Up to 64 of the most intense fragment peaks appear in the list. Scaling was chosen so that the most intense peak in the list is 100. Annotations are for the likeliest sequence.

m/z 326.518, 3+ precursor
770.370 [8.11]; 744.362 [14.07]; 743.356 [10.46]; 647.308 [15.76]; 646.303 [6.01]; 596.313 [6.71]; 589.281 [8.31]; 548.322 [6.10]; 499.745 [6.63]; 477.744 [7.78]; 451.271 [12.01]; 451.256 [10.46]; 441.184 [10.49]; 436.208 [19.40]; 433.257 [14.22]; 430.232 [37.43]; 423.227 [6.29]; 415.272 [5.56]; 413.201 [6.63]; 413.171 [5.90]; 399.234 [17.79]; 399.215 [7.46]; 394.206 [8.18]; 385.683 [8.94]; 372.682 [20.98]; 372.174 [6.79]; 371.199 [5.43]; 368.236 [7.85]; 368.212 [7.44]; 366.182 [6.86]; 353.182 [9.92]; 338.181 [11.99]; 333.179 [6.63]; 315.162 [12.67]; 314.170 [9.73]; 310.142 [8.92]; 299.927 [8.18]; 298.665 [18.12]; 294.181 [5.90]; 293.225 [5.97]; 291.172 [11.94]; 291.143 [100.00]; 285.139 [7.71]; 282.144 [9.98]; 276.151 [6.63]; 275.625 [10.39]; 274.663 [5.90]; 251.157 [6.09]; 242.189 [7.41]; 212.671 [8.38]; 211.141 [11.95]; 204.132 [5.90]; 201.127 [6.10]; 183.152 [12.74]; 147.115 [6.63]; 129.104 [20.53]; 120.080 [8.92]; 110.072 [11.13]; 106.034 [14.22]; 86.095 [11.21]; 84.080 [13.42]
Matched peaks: y1 = 147.115, y2 = 204.132, y3 = 333.179, y4 = 430.232, b3 = 338.181, b4 = 451.271, b5 = 548.322, b5++ = 274.663, y1-H2O = 129.104, y3-H2O = 315.162, y4-NH3 = 413.201, b4-H2O = 433.257, imm. K-NH3 = 84.080, imm. L/I = 86.095, imm. H = 110.072
Top hit: IHSLPPEGK 0.99
Modified residues: none | Calculated mass: 976.5342 Da | Matched intensity: 26% | Protein: Cytochrome c oxidase subunit 8A, mitochondrial (COX8A, P10176) | Organism: Homo sapiens | Neutral mass: 976.532 Da | Order not fixed by the main ion series: I1-S3

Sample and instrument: Species of origin: Homo sapiens. Proteins were subjected to digestion with trypsin. Instrument = TripleTOF 5600.